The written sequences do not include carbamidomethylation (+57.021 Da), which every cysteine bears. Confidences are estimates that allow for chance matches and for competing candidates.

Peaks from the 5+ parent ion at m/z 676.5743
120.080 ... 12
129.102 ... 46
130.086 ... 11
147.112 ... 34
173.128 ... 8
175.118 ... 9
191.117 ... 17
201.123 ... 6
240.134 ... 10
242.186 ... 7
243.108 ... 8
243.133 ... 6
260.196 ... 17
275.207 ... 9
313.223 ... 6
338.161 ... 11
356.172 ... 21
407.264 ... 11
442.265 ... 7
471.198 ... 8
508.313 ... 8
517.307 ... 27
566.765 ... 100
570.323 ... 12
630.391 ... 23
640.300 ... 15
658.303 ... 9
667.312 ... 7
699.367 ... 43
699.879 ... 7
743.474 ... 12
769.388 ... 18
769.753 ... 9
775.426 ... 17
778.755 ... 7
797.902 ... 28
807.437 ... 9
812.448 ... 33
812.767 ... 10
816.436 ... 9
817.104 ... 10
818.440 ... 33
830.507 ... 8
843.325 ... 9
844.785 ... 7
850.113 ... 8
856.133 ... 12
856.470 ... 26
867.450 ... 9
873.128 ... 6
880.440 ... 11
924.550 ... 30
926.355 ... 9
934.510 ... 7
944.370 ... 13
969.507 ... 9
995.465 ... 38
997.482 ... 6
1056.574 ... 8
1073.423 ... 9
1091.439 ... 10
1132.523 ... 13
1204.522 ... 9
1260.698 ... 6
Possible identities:
  KLAEQELIETSERVQLLHSQNTSLINQKK isolated at M+1, 85%
Calculated monoisotopic mass: 3376.8314 Da | Matched intensity: 41% | Backbone bonds with an ion: 17 of 28 | Precursor neutral mass: 3377.835 Da (M+1 peak)
Peaks accounted for: 129.102 -> y1-H2O, 130.086 -> y1-NH3, 147.112 -> y1, 242.186 -> b2, 275.207 -> y2, 313.223 -> b3, 442.265 -> b4, 517.307 -> y4, 570.323 -> b5, 630.391 -> y5, 699.367 -> b6, 743.474 -> y6, 775.426 -> y20^3, 812.448 -> b7, 816.436 -> b21^3, 818.440 -> y21^3, 830.507 -> y7, 850.113 -> b22^3, 856.133 -> y22^3, 856.470 -> y22^3 isotope, 934.510 -> b16^2, 1260.698 -> y11

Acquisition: Sample from Homo sapiens. Conditions of this sample: clinical group: histologically normal; time: fetal; material: heart; extract: basic reversed-phase peptide fractionation; method: basic reversed-phase fractionation, LTQ Orbitrap Elite; fraction: 08. Digestion enzyme: trypsin. Fragmentation = HCD.